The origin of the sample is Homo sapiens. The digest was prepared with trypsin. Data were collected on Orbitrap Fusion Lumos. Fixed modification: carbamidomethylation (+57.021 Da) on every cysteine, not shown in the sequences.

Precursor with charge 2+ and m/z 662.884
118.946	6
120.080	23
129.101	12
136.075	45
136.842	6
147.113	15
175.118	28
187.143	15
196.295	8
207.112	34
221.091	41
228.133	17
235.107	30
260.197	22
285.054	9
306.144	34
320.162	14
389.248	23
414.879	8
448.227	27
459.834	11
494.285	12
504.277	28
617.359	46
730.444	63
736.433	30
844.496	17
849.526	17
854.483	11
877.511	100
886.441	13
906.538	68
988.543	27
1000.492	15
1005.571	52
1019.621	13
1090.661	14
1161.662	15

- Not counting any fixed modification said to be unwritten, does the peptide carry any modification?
  The answer is no.

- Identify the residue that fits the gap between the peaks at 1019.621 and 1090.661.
  The difference is 71.040, which corresponds to alanine (A), residue mass 71.037.

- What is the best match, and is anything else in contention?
  1. SFALGIYTLAIR | almost certain, 99%

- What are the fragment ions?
  906.538 y8 | 136.075 immonium Y | 306.144 b3 | 207.112 a2 | 235.107 b2 | 736.433 y6 | 175.118 y1 | 120.080 immonium F | 1090.661 y10 | 1019.621 y9
Looks chimeric with: YGVQFLLDTLR, charge 2, m/z 662.86; its peaks: 221.091 b2 | 320.162 b3 | 389.248 y3 | 504.277 y4 | 617.359 y5 | 730.444 y6 | 877.511 y7 | 1005.571 y8 | 1161.662 y10